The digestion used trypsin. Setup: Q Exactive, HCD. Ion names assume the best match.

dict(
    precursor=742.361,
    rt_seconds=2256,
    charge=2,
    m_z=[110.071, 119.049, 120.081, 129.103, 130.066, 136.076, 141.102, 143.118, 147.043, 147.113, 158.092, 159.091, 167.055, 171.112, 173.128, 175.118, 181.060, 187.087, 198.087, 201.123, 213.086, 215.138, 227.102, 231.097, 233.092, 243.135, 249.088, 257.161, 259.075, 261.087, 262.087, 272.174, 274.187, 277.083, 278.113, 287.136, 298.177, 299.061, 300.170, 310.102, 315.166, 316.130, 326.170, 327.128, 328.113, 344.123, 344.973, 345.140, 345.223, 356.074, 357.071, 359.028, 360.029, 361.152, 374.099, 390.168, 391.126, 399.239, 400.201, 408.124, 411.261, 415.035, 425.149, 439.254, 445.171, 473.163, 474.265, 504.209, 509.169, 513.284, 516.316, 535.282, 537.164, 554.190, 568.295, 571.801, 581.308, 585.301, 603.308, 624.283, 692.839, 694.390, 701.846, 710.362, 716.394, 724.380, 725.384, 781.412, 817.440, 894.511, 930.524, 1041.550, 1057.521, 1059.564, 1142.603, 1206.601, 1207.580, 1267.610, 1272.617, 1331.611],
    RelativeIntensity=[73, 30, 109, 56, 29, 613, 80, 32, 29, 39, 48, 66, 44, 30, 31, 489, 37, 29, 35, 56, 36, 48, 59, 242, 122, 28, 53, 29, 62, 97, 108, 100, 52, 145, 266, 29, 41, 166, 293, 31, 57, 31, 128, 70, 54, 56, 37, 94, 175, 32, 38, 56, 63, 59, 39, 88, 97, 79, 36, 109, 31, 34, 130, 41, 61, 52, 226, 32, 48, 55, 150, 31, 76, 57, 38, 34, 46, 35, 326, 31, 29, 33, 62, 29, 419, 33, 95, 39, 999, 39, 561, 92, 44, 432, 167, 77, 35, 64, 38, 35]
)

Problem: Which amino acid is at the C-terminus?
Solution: R, that is, arginine.

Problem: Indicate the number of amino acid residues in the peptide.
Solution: A total of 12 residues.

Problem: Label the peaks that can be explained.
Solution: {"y1 +R": 175.12, "y2 +V": 274.19, "y3 +A": 345.22, "y4 +E": 474.27, "y5 +E": 603.31, "y6 +L": 716.39, "y7 +T": 817.44, "y8 +L": 930.52, "y9 +E": 1059.56, "y10 +M[+15.9949]": 1206.60, "b2 +YN": 278.11, "b3 +M[+15.9949]": 425.15, "b4 +E": 554.19, "y1-NH3": 158.09, "y2-NH3": 257.16, "y5-H2O": 585.30, "y9-H2O": 1041.55, "y10-CH4SO": 1142.60, "b2-NH3": 261.09, "b3-CH4SO": 361.15, "b3-NH3": 408.12, "b4-NH3": 537.16, "precursor-CH4SO++": 710.36, "internal AV-CO": 143.12, "internal AV": 171.11, "internal LT": 215.14, "internal EL": 243.14, "internal M[+15.9949]E-CO": 249.09, "internal M[+15.9949]E-H2O": 259.08, "internal NM[+15.9949]": 262.09, "internal M[+15.9949]E": 277.08, "internal M[+15.9949]EL": 390.17, "internal NM[+15.9949]E": 391.13, "internal NM[+15.9949]EL": 504.21, "imm. Y": 136.08}

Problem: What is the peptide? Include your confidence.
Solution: YNM[+15.9949]ELTLEEAVR
Chance of being right: 99%
Lower-ranked matches: none

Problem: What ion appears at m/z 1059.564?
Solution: Identity of m/z 1059.564: y9 - the last 9 residues (ELTLEEAVR), charge 1+.

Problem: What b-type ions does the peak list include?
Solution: b2, b3 and b4.

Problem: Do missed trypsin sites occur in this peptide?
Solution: None were missed.